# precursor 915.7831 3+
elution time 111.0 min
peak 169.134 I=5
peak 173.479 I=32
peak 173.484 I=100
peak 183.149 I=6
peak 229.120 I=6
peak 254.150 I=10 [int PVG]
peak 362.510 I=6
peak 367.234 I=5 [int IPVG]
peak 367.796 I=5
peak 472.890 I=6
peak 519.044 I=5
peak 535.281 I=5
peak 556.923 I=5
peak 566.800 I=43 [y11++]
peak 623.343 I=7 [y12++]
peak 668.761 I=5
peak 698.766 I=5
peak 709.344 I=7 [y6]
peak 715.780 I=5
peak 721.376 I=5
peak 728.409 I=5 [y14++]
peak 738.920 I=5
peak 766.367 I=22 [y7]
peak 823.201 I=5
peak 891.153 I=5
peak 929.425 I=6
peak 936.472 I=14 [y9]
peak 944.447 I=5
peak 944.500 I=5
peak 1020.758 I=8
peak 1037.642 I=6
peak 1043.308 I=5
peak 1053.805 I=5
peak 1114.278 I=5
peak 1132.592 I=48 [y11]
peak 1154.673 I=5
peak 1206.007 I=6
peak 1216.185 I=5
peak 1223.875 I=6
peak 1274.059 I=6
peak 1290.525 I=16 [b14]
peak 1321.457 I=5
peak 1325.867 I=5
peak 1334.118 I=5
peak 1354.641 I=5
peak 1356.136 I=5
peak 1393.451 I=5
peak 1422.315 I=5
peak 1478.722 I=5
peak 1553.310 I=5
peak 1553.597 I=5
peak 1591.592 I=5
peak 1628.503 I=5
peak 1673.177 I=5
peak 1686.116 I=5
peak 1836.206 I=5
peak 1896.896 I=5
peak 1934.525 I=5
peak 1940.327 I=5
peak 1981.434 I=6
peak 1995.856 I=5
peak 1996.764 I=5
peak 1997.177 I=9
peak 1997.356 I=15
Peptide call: NGDADVM(+15.99)VAGGSEAPIIPVGLGGFVAC(+57.02)R, tentative, 60%
Precursor neutral mass: 2744.327 Da

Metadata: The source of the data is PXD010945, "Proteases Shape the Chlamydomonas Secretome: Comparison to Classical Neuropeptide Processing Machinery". This sample is of Chlamydomonas reinhardtii origin. Experimental condition: material: soluble secretome of mating gametes; extract: SDS-PAGE gel slice, tryptic digest. Digestion was done with trypsin. Fragmentation: HCD; instrument: Orbitrap Fusion.